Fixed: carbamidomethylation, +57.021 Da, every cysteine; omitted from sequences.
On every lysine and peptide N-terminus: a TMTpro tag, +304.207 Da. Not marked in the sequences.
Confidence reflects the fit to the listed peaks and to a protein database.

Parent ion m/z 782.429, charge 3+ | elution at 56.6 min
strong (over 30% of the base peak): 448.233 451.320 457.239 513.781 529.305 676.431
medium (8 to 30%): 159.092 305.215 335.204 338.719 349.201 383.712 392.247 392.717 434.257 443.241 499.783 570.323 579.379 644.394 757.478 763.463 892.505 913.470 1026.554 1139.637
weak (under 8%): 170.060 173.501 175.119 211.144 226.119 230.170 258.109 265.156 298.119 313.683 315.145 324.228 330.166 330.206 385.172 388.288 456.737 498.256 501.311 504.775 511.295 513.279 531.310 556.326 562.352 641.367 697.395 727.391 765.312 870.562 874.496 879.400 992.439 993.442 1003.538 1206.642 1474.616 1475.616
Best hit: SHPASELLWQESPQK
Est. probability: 99%
Intensity explained: 76%
Bonds covered: 13 of 14
Protein: Microtubule-associated protein tau (Mapt, P19332)
Position in protein: 180-194
Observed mass: 2344.265 Da
Peak annotations:
m/z 159.092: Imm-W
m/z 226.119: int. PQ
m/z 258.109: int. QE
m/z 265.156: b2^2+
m/z 305.215: whole tag
m/z 313.683: b3^2+
m/z 315.145: int. WQ
m/z 330.166: int. SEL
m/z 330.206: y3-NH3^2+
m/z 338.719: y3^2+
m/z 349.201: b4^2+
m/z 383.712: b5-H2O^2+
m/z 385.172: int. PASE
m/z 392.247: b1
m/z 392.717: b5^2+
m/z 448.233: b6-H2O^2+
m/z 451.320: y1
m/z 457.239: b6^2+
m/z 498.256: int. PASEL
m/z 501.311: a2
m/z 504.775: b7-H2O^2+
m/z 511.295: b2-H2O
m/z 513.781: b7^2+
m/z 529.305: b2
m/z 562.352: y2-NH3
m/z 570.323: b8^2+
m/z 579.379: y2
m/z 676.431: y3
m/z 697.395: b4
m/z 727.391: b10^2+
m/z 763.463: y4
m/z 874.496: y5-H2O
m/z 892.505: y5
m/z 913.470: b6
m/z 1003.538: y6-NH3
m/z 1026.554: b7
m/z 1139.637: b8
m/z 1206.642: y7
Likely also present: EPIILPCSHNLCQACAR (3+), giving y1 175.119, b2 531.310, b3 644.394, b4 757.478, y6 765.312, b5 870.562, y8 992.439

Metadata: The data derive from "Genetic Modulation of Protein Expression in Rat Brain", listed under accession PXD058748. Sample source (organism): Rattus norvegicus. Sample conditions: material: whole brain. Enzymatic digestion was performed using trypsin. Spectra were recorded on Orbitrap Fusion using HCD fragmentation.